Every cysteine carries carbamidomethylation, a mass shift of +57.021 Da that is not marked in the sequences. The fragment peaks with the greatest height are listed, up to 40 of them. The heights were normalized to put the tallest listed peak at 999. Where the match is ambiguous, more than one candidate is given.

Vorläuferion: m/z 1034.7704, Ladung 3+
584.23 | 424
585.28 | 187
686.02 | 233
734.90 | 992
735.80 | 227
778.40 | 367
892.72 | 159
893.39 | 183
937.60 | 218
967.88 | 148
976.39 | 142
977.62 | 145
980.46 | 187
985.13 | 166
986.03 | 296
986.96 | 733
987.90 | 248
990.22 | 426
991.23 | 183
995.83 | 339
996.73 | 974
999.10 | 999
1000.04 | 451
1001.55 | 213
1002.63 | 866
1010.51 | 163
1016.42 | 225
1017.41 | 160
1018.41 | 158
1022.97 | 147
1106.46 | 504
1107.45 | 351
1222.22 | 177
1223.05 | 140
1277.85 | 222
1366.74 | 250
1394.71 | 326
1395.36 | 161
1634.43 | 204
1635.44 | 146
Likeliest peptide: GGSLGCQTETDPDTQSPPYMGATS[Phospho]PPKDK
Reliability: 75%
Could also be: GGSLGCQTETDPDTQSPPY[Phospho]MGATSPPKDK (10%); GGSLGCQTETDPDTQSPPYMGAT[Phospho]SPPKDK (5%)
Localization is not certain.
Protein: Protein piccolo (Pclo, Q9QYX7); Protein's organism: Mus musculus
Annotated peaks (top candidate): 584.23 (y5); 585.28 (y5 isotope); 734.90 (y13^2); 778.40 (y14^2); 893.39 (y16^2); 967.88 (y26^3); 980.46 (y9); 996.73 (b19^2 or y27^3); 999.10 (y18^2); 1106.46 (b11); 1107.45 (b11 isotope); 1222.22 (y22^2); 1394.71 (y25^2); 1634.43 (b16); 1635.44 (b16 isotope)

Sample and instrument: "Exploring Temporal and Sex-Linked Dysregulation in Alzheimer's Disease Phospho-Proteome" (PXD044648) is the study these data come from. Taxon: Mus musculus. Sample details: material: hippocampus; time: 9 months of age; extract: TiO2-enriched phosphopeptides. The proteins underwent trypsin digestion. Instrument = LTQ Orbitrap Elite; fragmentation = CID. The fragment scans are low resolution (about ±0.5 m/z).